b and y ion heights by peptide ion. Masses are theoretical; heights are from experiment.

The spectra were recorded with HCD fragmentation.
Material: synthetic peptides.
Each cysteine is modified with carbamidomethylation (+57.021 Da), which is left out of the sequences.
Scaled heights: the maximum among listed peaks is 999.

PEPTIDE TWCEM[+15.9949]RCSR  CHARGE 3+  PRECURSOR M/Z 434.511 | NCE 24
288.1343 = 110 b2
363.1627 = 40 y5 2+
427.6840 = 60 y6 2+
507.6993 = 999 y7 2+
600.7390 = 220 y8 2+

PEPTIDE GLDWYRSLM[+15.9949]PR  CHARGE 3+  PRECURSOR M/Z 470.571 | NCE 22
171.1128 = 100 b2
286.1397 = 30 b3
388.2158 = 20 y6 2+
469.7475 = 100 y7 2+
562.7871 = 190 y8 2+
620.3006 = 999 y9 2+

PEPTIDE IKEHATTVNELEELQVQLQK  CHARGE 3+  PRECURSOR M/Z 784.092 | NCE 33
147.1128 = 739 y1
275.1714 = 174 y2
388.2554 = 521 y3
497.7694 = 391 b9 2+
508.2878 = 87 b4
516.3140 = 695 y4
562.2908 = 999 b10 2+
615.3824 = 825 y5
618.8328 = 174 b11 2+
683.3541 = 391 b12 2+
743.4410 = 739 y6
747.8754 = 391 b13 2+
804.4174 = 130 b14 2+
856.5251 = 652 y7
868.4467 = 130 b15 2+
880.4887 = 391 b8
985.5677 = 739 y8
994.5316 = 174 b9
1114.6102 = 695 y9
1123.5742 = 521 b10
1227.6943 = 174 y10

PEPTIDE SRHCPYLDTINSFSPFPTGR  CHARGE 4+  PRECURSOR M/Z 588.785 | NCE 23
215.6241 = 80 y4 2+
289.1583 = 40 y5 2+
337.6847 = 529 y6 2+
381.1993 = 200 b3
401.1767 = 50 b6 2+
430.2408 = 629 y4
453.2154 = 40 b11 3+
457.7187 = 50 b7 2+
482.2261 = 140 b12 3+
541.2300 = 50 b4
560.2596 = 200 b14 3+
565.7560 = 190 b9 2+
577.3093 = 140 y5
622.2980 = 170 b10 2+
674.3621 = 999 y6
679.3195 = 380 b11 2+
722.8355 = 589 b12 2+
761.3940 = 410 y7
796.3698 = 160 b13 2+
839.8857 = 430 b14 2+
914.4301 = 20 b7
961.9464 = 10 b16 2+
1029.4570 = 30 b8
1243.5889 = 10 b10